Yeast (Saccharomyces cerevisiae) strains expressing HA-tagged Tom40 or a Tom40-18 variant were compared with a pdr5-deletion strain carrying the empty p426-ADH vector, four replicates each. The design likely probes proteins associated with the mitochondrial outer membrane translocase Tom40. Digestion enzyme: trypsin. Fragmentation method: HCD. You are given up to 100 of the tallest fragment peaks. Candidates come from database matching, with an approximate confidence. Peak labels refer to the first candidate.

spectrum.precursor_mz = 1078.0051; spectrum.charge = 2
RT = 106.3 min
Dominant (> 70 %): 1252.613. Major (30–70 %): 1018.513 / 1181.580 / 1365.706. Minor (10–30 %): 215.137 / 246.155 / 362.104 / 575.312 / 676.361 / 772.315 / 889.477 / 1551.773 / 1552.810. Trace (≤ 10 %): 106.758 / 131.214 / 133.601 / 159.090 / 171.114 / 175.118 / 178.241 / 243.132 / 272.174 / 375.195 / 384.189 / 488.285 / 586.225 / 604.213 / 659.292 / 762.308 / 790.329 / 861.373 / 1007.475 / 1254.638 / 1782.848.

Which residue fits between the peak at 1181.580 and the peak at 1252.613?
For a gap of 71.033, the match is alanine (A), with residue mass 71.037.

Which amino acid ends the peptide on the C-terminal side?
R (arginine).

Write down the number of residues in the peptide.
18 residues long.

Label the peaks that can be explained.
y1 +R at 175.118, y2 +A at 246.155, y3 +E at 375.195, y4 +L at 488.285, y5 +S at 575.312, y6 +T at 676.361, y8 +NV at 889.477, y9 +E at 1018.513, y10 +Y at 1181.580, y11 +A at 1252.613, y12 +L at 1365.706, y13 +W at 1551.773, b2 +EI at 243.132, a2 at 215.137, internal-MDD at 362.104, imm W at 159.090

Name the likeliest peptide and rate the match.
EIMDDWLAYENVTSLEAR
Chance of being right: 99%

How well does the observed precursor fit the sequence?
The theoretical value, m/z 1078.0042, yields a relative error of +0.8 ppm.